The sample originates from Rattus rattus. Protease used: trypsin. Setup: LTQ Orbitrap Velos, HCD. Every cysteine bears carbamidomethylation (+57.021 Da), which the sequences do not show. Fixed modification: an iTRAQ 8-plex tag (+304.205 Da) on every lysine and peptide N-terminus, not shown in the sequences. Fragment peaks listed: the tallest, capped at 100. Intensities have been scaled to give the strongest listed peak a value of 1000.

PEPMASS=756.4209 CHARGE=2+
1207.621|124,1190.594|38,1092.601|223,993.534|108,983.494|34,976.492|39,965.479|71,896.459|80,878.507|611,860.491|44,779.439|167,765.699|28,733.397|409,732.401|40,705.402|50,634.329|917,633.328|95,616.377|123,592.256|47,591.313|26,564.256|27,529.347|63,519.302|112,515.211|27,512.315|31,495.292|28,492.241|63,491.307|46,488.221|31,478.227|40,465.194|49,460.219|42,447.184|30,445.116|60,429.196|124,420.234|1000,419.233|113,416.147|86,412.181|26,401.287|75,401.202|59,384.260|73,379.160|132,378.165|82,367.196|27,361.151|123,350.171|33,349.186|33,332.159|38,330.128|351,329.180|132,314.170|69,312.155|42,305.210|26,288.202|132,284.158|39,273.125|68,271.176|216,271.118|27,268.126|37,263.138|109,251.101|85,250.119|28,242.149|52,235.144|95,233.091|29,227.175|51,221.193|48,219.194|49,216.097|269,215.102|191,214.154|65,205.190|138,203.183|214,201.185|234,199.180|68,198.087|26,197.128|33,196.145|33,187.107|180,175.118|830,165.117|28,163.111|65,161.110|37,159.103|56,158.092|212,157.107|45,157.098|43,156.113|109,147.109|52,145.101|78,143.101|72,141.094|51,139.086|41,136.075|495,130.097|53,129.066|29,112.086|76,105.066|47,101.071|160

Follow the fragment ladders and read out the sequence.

The precursor ion (m/z 756.4209, charge 2+) has a neutral mass of 1510.827 Da.

The y series is read from the C-terminus and starts from water plus a proton (19.018):
y1 175.118: +156.100 = R
y2 288.202: +113.084 = L/I
y3 401.287: +113.085 = L/I
y4 529.347: +128.060 = Q
y5 616.377: +87.030 = S
y6 779.439: +163.062 = Y
y7 878.507: +99.068 = V
y8 993.534: +115.027 = D
y9 1092.601: +99.067 = V
Step from the final y ion to the whole peptide (MH+): 419.23 = D with the terminal +304.21

Reading the b ions from the N-terminus, with a proton (1.007) as the start:
b1 420.234: +419.227 = D with the terminal +304.21
b2 519.302: +99.068 = V
b3 634.329: +115.027 = D
b4 733.397: +99.068 = V
b5 896.459: +163.062 = Y
b6 983.494: +87.035 = S

The peptide DVDVYSQILR is the match, with a theoretical mass of 1510.830 Da. The ladders do not distinguish L from I.

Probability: 99%
Fragment ions: 420.23 b1 | 634.33 b3 | 175.12 y1 | 878.51 y7 | 136.08 imm(Y) | 733.40 b4 | 216.10 internal SQ | 1092.60 y9 | 271.18 y2-NH3 | 158.09 y1-NH3 | 215.10 internal VD | 187.11 internal VD-CO | 779.44 y6 | 101.07 imm(Q) | 379.16 internal YSQ | 288.20 y2 | 329.18 internal SQI | 1207.62 b8-NH3 | 616.38 y5 | 361.15 internal YSQ-H2O | 519.30 b2 | 263.14 internal VY | 993.53 y8 | 235.14 internal VY-CO | 251.10 internal YS | 378.17 internal DVY | 896.46 b5 | 112.09 imm(R-NH3) | 401.29 y3 | 384.26 y3-NH3 | 965.48 b6-H2O | 314.17 internal VDV | 199.18 internal IL-CO | 214.15 internal QI-CO | 529.35 y4 | 492.24 internal YSQI | 242.15 internal QI | 227.18 internal IL | 705.40 a4 | 465.19 internal DVYS | 491.31 a2 | 157.11 y1-H2O | 860.49 y7-H2O | 478.23 internal VYSQ | 332.16 internal VYS-H2O | 983.49 b6 | 350.17 internal VYS | 512.32 y4-NH3 | 233.09 internal YS-H2O | 305.21 cleaved tag | 198.09 internal SQ-H2O